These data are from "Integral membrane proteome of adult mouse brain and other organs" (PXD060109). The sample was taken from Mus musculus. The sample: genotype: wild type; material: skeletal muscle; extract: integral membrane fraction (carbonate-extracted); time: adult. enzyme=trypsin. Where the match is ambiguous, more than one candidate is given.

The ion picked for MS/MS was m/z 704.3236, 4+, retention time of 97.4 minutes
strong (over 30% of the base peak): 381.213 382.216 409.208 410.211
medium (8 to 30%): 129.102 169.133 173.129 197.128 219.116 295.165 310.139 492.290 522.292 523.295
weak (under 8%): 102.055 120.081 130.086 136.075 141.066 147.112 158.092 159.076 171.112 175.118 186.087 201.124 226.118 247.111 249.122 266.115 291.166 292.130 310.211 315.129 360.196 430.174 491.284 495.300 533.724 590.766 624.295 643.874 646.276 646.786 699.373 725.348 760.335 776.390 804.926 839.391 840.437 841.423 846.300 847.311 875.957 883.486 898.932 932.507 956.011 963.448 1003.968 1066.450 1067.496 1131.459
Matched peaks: {"147.112": "y1 +K", "291.166": "y3 +GS", "624.295": "y6 +GFE", "725.348": "y7 +T", "839.391": "y8 +N", "1067.496": "y10 +DL", "1066.450": "b11", "533.724": "b11++", "646.276": "b13++ +PQ", "760.335": "b15++ +LD", "129.102": "y1-H2O", "130.086": "y1-NH3", "410.211": "b5-H2O", "171.112": "a2", "226.118": "int PGA", "102.055": "imm. E", "120.081": "imm. F"}
Best candidate: TPGATGHEEEGPQLDVEDLNTGFEGSK (confidence 0.90)
Chemical formula: C118H180N32O48
Calculated mass: 2813.2628 Da
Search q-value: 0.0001
Neutral mass: 2813.265 Da
Stretches of unproven order: T1-G11, P12-Q13, L14-D15, V16-E17, D18-L19, G22-E24, G25-S26